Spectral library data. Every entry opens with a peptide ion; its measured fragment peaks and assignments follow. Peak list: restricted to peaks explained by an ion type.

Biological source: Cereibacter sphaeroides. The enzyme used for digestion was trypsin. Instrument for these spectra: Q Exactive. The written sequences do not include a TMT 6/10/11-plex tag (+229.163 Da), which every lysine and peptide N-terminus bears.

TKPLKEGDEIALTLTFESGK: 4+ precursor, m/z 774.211
(102.055, 48) "imm. E"
(120.081, 885) "imm. F"
(157.133, 59) "internal IA-CO"
(185.128, 46) "internal IA"
(187.144, 228) "internal LT-CO"
(215.139, 120) "internal LT"
(221.128, 314) "internal TF-CO"
(230.170, 489) "intact tag"
(249.123, 220) "internal TF"
(277.118, 131) "internal FE"
(331.217, 61) "b1"
(376.275, 257) "y1"
(433.296, 659) "y2"
(519.657, 47) "b8+++"
(520.328, 1000) "y3"
(562.672, 96) "b9+++"
(600.367, 120) "b10+++"
(624.045, 265) "b11+++"
(631.359, 188) "y4-H2O"
(649.370, 648) "y4"
(661.739, 57) "b12+++"
(688.474, 55) "b2"
(778.980, 146) "b8++"
(796.438, 361) "y5"
(843.502, 126) "b9++"
(897.485, 231) "y6"
(900.045, 84) "b10++"
(935.564, 218) "b11++"
(1010.565, 49) "y7"
(1033.620, 55) "b13-H2O++"
(1034.126, 81) "b13-H2O++ 13C"
Match confidence: 99%